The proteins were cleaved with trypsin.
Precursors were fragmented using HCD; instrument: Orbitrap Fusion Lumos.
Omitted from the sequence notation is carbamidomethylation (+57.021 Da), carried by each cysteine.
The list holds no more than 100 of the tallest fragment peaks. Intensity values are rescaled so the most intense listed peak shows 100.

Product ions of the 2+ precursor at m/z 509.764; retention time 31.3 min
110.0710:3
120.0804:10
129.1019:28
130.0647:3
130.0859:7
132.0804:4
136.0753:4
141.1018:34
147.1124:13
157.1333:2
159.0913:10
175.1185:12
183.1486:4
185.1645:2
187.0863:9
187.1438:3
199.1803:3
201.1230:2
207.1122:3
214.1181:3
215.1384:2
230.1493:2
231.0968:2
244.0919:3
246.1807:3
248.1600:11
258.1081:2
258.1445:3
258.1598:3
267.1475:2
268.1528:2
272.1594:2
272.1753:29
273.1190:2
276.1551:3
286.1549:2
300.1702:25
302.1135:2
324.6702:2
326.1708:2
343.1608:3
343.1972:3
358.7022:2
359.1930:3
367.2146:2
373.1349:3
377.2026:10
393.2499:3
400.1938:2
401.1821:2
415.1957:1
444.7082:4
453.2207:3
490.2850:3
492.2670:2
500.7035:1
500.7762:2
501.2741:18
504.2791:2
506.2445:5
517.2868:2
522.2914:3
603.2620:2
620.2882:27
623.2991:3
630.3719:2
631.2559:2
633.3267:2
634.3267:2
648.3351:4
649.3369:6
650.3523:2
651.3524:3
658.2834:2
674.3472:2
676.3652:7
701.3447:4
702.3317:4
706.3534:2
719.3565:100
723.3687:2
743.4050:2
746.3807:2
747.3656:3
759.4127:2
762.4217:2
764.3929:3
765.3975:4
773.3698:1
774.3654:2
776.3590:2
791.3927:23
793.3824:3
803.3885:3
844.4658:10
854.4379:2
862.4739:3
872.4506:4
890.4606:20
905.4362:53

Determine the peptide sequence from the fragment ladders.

The neutral mass calculated from the precursor m/z 509.764 and charge 2+ is 1017.513 Da.

We read the y series from the C-terminus, starting from water plus a proton (19.018):
y1 147.1124: +128.0946 = K
y2 248.1600: +101.0476 = T
y3 377.2026: +129.0426 = E
y4 506.2445: +129.0419 = E
y5 620.2882: +114.0437 = N
y6 719.3565: +99.0683 = V
y7 905.4362: +186.0797 = W
From the final y ion to the whole peptide (MH+): 113.08 = L/I

With a calculated mass of 1017.513 Da, IWVNEETK is the matched peptide. The mass differences alone cannot distinguish L from I.

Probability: 99%
Marked peaks: 129.1019 y1-H2O; 130.0859 y1-NH3; 147.1124 y1; 159.0913 immonium W; 214.1181 internal VN; 230.1493 y2-H2O; 231.0968 internal ET; 244.0919 internal NE; 248.1600 y2; 258.1598 internal WV-CO; 272.1753 a2; 286.1549 internal WV; 300.1702 b2; 343.1608 internal VNE; 359.1930 y3-H2O; 373.1349 internal NEE; 377.2026 y3; 444.7082 y7-NH3^2+; 453.2207 y7^2+; 506.2445 y4; 603.2620 y5-NH3; 620.2882 y5; 701.3447 y6-H2O; 702.3317 y6-NH3; 719.3565 y6; 905.4362 y7